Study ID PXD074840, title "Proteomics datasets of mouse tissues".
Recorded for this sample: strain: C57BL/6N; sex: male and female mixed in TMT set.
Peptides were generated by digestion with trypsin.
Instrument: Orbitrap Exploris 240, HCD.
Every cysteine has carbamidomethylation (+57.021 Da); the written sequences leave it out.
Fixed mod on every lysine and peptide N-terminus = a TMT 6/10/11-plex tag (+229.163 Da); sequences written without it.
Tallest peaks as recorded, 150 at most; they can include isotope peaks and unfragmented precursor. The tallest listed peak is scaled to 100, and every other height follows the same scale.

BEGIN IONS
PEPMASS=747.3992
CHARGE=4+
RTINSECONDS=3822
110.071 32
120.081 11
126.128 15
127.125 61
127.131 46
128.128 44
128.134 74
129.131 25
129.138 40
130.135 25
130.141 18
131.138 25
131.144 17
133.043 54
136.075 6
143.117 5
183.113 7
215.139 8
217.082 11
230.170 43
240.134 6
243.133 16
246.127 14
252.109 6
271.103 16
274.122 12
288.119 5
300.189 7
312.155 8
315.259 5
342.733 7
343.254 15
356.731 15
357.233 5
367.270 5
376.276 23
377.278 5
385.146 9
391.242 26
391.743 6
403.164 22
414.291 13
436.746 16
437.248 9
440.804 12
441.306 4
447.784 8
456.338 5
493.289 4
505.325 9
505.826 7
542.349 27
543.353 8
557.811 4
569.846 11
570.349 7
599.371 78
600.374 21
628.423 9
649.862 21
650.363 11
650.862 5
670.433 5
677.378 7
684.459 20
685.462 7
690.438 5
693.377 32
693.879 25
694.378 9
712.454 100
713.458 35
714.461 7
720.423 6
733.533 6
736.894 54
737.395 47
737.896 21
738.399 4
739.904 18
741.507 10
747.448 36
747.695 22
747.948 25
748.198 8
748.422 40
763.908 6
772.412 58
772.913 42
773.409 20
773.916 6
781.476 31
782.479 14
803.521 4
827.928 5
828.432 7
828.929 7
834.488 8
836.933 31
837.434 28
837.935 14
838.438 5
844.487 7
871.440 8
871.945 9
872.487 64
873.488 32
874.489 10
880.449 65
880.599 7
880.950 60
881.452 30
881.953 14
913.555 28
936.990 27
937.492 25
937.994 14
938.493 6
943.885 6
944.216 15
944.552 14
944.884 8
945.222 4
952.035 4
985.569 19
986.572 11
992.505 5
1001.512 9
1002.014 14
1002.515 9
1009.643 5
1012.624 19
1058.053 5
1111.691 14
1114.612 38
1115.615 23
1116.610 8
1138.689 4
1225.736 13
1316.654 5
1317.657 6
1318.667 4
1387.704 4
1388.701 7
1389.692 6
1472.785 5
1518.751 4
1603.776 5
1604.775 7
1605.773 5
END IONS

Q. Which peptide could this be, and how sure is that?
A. LAQGICLELSEASSCEEFKK, near certain

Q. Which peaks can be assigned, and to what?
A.
mz,ion
120.081,Imm-F
126.128,reporter
127.125,reporter
127.131,reporter
128.128,reporter
128.134,reporter
129.131,reporter
129.138,reporter
130.135,reporter
130.141,reporter
131.138,reporter
131.144,reporter
133.043,Imm-C(cam)
215.139,internal LE-CO
217.082,internal SE
230.170,intact tag
243.133,internal LE
246.127,internal IC-CO
274.122,internal IC
288.119,internal SEA
315.259,a1
343.254,b1
367.270,y2^2
376.276,y1
377.278,y1 iso1
403.164,internal CLE
414.291,b2
440.804,y3^2
441.306,y3^2 iso1
505.325,y4^2
505.826,y4^2 iso1
542.349,b3
543.353,b3 iso1
569.846,y5^2
570.349,y5^2 iso1
599.371,b4
600.374,b4 iso1
649.862,y6^2
650.363,y6^2 iso1
650.862,y6^2 iso2
684.459,a5
685.462,a5 iso1
693.377,y7^2
693.879,y7^2 iso1
694.378,y7^2 iso2
712.454,b5
713.458,b5 iso1
714.461,b5 iso2
733.533,y2
736.894,y8^2
737.395,y8^2 iso1
737.896,y8^2 iso2
738.399,y8^2 iso3
772.412,y9^2
772.913,y9^2 iso1
773.409,y9^2 iso2
773.916,y9^2 iso3
827.928,y10-H2O^2
828.432,y10-H2O^2 iso1
828.929,y10-H2O^2 iso2
836.933,y10^2
837.434,y10^2 iso1
837.935,y10^2 iso2
838.438,y10^2 iso3
844.487,a6
871.440,y11-H2O^2
871.945,y11-H2O^2 iso1
872.487,b6
873.488,b6 iso1
874.489,b6 iso2
880.449,y11^2
880.599,y3
880.950,y11^2 iso1
881.452,y11^2 iso2
881.953,y11^2 iso3
936.990,y12^2
937.492,y12^2 iso1
937.994,y12^2 iso2
938.493,y12^2 iso3
985.569,b7
986.572,b7 iso1
992.505,y13-H2O^2
1001.512,y13^2
1002.014,y13^2 iso1
1002.515,y13^2 iso2
1009.643,y4
1058.053,y14^2
1114.612,b8
1115.615,b8 iso1
1116.610,b8 iso2
1138.689,y5
1472.785,y8

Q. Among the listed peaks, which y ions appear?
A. y1, y2, y3, y4, y5, y6, y7, y8, y9, y10, y11, y12, y13 and y14.

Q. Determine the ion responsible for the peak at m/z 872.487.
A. Peak m/z 872.487 -> b6: the first 6 residues (LAQGIC), charge 1+.